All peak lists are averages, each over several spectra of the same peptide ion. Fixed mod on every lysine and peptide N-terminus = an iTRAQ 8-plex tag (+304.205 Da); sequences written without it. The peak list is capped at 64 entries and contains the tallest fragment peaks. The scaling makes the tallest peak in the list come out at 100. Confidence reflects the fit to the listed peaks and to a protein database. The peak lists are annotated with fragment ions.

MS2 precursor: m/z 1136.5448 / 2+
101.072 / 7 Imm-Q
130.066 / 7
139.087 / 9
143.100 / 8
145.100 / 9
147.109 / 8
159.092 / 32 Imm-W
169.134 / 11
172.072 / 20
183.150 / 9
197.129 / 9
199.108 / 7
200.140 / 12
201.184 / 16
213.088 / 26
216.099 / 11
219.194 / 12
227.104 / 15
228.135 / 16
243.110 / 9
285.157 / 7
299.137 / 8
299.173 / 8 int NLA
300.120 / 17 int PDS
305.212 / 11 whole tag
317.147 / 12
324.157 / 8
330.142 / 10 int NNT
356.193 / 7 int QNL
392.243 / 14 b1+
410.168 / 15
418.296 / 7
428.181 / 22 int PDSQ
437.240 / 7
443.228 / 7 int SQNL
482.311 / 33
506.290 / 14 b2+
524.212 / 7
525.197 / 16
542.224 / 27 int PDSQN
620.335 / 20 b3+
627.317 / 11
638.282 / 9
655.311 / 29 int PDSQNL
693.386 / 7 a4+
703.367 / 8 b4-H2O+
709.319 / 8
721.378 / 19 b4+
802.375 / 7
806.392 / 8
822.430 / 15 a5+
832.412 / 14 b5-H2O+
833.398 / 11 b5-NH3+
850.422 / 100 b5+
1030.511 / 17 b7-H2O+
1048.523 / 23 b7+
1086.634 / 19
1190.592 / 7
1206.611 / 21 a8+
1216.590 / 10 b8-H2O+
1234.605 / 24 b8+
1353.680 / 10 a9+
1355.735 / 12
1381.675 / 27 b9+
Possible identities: {"SNNTEPTWFPDSQNLAF": 0.99}
Modified residues: only the fixed ones; Chemical formula: C95[13C]7H146N25[15N]O33; Theoretical neutral mass: 2271.0751 Da; Cleavages seen: 8 of 16; Protein match: Tol-Pal system protein TolB (tolB, P0A855); Order taken from the database: P6-T7, P10-F17

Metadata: The specimen is from Escherichia coli. Fragmented using HCD.